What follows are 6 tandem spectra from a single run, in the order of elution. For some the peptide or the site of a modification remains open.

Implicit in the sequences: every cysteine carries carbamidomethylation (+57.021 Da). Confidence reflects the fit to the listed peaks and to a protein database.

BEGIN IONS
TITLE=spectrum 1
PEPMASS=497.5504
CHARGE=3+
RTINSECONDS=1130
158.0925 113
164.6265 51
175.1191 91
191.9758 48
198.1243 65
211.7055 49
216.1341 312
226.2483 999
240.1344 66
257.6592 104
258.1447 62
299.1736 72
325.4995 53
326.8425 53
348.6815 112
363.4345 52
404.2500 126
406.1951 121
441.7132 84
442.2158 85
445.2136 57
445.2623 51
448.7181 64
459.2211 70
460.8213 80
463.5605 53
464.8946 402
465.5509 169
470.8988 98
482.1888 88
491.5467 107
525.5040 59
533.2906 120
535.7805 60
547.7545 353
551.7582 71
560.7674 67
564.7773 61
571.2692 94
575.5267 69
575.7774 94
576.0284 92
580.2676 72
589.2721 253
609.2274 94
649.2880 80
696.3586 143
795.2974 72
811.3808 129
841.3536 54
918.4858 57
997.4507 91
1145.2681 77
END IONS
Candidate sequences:
  SKT[Phospho]PDADYEKEK: almost certain, 98%
Order not fixed by the main ion series: S1-K2, K10-K12
Matched peaks:
464.8946: precursor-H3PO4+++
547.7545: y9++
216.1341: b2
589.2721: y10-H3PO4++
696.3586: y5
811.3808: y6
404.2500: y3
406.1951: y6++
533.2906: y4
348.6815: y5++
491.5467: precursor-H2O+++
609.2274: b5
997.4507: y8
442.2158: y7++ M+1
441.7132: y7++
299.1736: b3-H3PO4
795.2974: b7
198.1243: b2-H2O
258.1447: y2-H2O

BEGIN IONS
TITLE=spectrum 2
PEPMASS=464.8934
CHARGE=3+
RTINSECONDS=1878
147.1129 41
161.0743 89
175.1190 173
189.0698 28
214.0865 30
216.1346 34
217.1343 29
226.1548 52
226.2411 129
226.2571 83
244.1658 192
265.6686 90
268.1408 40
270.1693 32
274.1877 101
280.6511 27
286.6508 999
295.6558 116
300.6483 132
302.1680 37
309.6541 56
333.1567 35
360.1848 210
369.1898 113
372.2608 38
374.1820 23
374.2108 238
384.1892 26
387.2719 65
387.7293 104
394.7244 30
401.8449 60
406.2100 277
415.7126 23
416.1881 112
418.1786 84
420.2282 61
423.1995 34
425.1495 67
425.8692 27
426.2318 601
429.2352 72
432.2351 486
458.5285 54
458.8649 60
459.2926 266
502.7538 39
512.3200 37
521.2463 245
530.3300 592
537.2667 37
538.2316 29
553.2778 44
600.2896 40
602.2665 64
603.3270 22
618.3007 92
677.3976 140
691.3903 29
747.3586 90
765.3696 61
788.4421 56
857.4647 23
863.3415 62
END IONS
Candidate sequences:
  [Gln->pyro-Glu]-QRPSS[Phospho]PFASKPK: more likely than not, 70%
  [Gln->pyro-Glu]-QRPS[Phospho]SPFASKPK: less likely, 25%
These differ only in where the modification sits.
Matched peaks, assuming the first:
530.3300: y5
432.2351: precursor-H3PO4+++
459.2926: y4
521.2463: b5-H3PO4
244.1658: y2
677.3976: y6
387.7293: y7++
618.3007: b6-H3PO4
265.6686: y5++
863.3415: b7
765.3696: b7-H3PO4
309.6541: b6-H3PO4++
226.1548: y2-H2O
147.1129: y1
268.1408: b2
372.2608: y3
512.3200: y5-H2O

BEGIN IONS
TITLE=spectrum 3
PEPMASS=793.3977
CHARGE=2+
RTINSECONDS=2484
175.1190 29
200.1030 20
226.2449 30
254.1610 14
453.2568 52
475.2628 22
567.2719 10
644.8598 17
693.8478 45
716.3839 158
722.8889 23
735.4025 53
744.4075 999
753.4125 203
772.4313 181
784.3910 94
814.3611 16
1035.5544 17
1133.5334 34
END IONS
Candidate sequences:
  AQPRPPS[Phospho]PSLTAQR: highly likely, 90%
Order not fixed by the main ion series: A1-Q2, P3-R4, P5-S7, P8-L10, T11-Q13
Matched peaks:
744.4075: precursor-H3PO4++
772.4313: y7
716.3839: b7-H3PO4
784.3910: precursor-H2O++
453.2568: b4
693.8478: y12++
1133.5334: y10
175.1190: y1
475.2628: y4
200.1030: b2
644.8598: y12-H3PO4++
1035.5544: y10-H3PO4
814.3611: b7
254.1610: internal PR
567.2719: y10++

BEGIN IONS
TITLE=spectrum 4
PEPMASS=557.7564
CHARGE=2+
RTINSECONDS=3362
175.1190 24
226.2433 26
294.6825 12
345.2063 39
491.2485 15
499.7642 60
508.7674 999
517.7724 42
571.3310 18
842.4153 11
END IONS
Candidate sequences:
  [Gln->pyro-Glu]-QFS[Phospho]TGSLRR: about even, 60%
  [Gln->pyro-Glu]-QFS[Phospho]TGSIRR: less likely, 30%
Leucine and isoleucine cannot be told apart here.
Matched peaks, assuming the first:
508.7674: precursor-H3PO4++
345.2063: y6++
175.1190: y1
571.3310: y5-NH3
294.6825: y5++
842.4153: b8-H3PO4

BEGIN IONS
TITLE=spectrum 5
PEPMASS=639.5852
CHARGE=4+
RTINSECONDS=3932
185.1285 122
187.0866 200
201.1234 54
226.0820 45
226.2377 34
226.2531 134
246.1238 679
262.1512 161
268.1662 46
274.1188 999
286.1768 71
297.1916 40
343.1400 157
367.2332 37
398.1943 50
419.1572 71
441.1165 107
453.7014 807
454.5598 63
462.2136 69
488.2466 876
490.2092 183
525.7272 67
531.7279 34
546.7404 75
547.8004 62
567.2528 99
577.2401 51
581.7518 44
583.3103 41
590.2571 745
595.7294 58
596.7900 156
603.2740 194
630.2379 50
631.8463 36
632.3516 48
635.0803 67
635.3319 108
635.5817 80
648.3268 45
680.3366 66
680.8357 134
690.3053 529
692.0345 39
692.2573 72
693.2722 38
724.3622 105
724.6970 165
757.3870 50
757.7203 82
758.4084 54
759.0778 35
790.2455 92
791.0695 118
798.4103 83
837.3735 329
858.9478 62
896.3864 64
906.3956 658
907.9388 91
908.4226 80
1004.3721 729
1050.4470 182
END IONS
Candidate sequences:
  ALTVVEKPVEEPAPAKPASAS[Phospho]LDR: about even, 60%
  ALTVVEKPVEEPAPAKPAS[Phospho]ASLDR: less likely, 30%
These differ only in where the modification sits.
Matched peaks, assuming the first:
724.6970: y20+++ M+1
596.7900: y11++
680.8357: y13++
185.1285: b2
791.0695: y22+++
635.3319: precursor-NH3++++
724.3622: y20+++
907.9388: y17++
798.4103: y8-H3PO4
757.7203: y21+++ M+1
635.5817: precursor-NH3++++ M+1
286.1768: b3
635.0803: precursor-H2O++++
896.3864: y8
858.9478: y17-H3PO4++
547.8004: y11-H3PO4++
757.3870: y21+++
398.1943: y11+++
632.3516: y13-H3PO4++ M+1
268.1662: b3-H2O
648.3268: y18+++
367.2332: b4-H2O
631.8463: y13-H3PO4++

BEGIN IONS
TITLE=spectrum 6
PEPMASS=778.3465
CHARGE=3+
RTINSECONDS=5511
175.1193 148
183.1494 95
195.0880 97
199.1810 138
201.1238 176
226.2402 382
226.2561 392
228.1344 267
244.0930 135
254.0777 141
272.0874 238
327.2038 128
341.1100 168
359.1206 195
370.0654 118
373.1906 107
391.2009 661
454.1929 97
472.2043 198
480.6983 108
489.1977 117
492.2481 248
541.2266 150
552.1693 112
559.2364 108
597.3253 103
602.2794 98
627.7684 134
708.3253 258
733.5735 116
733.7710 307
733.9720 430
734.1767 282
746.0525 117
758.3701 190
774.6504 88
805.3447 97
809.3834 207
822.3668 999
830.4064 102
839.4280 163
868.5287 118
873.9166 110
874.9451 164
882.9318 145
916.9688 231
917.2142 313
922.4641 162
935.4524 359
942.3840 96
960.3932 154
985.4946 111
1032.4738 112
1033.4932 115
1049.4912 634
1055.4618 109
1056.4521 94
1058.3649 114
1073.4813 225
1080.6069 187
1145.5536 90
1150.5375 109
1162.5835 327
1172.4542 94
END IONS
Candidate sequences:
  S[Phospho]SDSLSGTNELLNINSETPM[Oxidation]K: more likely than not, 65%
  SS[Phospho]DSLSGTNELLNINSETPM[Oxidation]K: less likely, 30%
These differ only in where the modification sits.
Matched peaks, assuming the first:
822.3668: y7
391.2009: y3
1049.4912: y9
935.4524: y8
1162.5835: y10
228.1344: internal LN
708.3253: y6
492.2481: y4
272.0874: b3-H3PO4
1073.4813: b11-H3PO4
472.2043: b5-H3PO4
359.1206: b4-H3PO4
758.3701: y7-CH4SO
201.1238: internal SL
960.3932: b10-H3PO4
244.0930: internal NE
327.2038: y3-CH4SO
370.0654: b3
1058.3649: b10
1032.4738: y9-NH3
552.1693: b5-H2O
985.4946: y9-CH4SO
873.9166: y16-NH3++
559.2364: b6-H3PO4
373.1906: y3-H2O
830.4064: y15-NH3++
805.3447: y7-NH3
1145.5536: y10-NH3

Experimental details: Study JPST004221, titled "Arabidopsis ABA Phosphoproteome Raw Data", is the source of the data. Sample source (organism): Arabidopsis thaliana. Experimental condition: strain: Col-0; genotype: wild type; material: shoot; treatment: abscisic acid (ABA); dose: 50 µM; time: 90 min; extract: phosphopeptide enrichment (HAMMOC). Digestion was done with trypsin. Note that the data were acquired on Q Exactive with HCD fragmentation.